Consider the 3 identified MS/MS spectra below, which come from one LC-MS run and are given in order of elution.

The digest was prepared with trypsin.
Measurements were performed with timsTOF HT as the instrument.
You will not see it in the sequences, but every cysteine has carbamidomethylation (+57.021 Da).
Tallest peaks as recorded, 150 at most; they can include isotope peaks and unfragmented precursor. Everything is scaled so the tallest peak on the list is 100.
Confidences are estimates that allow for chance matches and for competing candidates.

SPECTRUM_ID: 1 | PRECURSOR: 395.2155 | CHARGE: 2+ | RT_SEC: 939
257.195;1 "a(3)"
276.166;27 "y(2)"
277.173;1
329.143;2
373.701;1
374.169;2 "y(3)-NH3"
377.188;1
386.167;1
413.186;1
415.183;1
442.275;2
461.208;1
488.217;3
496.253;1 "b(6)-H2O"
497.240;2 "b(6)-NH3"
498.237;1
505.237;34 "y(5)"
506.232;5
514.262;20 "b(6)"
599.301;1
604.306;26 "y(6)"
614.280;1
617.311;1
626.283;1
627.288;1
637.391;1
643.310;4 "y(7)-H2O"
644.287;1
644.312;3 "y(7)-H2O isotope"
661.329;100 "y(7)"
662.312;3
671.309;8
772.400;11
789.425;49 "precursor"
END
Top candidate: KGVGGDTR
Assignment confidence: 98%

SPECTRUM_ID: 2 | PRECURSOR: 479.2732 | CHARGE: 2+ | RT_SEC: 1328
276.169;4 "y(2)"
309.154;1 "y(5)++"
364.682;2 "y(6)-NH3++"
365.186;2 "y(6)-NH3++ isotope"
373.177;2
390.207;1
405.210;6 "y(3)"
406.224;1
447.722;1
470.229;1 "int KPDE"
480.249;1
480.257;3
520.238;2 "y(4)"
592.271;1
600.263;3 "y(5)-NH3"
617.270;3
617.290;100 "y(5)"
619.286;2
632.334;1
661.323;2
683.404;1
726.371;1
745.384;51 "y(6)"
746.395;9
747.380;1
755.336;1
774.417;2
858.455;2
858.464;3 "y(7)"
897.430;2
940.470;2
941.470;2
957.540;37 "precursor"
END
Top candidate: VIKPDETR
Assignment confidence: 99%

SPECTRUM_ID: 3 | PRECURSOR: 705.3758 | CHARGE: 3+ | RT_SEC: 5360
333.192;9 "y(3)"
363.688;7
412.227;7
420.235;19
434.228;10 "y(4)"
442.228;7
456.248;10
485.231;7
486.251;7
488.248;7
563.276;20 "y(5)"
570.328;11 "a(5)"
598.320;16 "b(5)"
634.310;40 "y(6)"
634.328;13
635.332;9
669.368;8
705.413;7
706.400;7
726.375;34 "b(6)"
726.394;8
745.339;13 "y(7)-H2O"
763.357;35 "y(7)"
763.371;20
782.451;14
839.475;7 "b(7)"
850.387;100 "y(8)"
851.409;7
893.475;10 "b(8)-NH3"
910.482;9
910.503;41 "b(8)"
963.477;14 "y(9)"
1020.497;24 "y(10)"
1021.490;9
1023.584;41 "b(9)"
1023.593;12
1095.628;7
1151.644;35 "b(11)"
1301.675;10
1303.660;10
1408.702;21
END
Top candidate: LQDLQQLALAGISEAETSAR
Assignment confidence: 99%